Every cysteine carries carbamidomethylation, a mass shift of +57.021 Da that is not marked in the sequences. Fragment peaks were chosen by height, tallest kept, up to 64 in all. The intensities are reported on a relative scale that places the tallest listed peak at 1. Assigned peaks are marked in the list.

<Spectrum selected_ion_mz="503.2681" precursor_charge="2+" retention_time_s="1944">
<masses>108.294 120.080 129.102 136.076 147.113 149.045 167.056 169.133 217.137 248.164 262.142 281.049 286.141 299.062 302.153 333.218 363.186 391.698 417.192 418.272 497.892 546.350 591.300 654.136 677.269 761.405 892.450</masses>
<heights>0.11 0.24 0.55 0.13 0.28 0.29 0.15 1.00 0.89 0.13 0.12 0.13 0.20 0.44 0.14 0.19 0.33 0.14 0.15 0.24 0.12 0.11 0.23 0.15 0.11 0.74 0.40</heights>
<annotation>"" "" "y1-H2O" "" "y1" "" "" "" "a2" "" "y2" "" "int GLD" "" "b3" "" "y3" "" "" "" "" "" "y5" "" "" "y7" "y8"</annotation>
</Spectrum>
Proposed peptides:
1. IMGLDITDK - confident
Chemical formula: C43H76N10O15S
Theoretical neutral mass: 1004.5212 Da
Error: +0.4 ppm
Matched intensity: 50%
Bonds covered: 7 of 8
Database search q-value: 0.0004
Precursor neutral mass: 1004.522 Da

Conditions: Sample details: organism: Plasmodium falciparum. Enzyme: trypsin. Precursor fragmentation: HCD.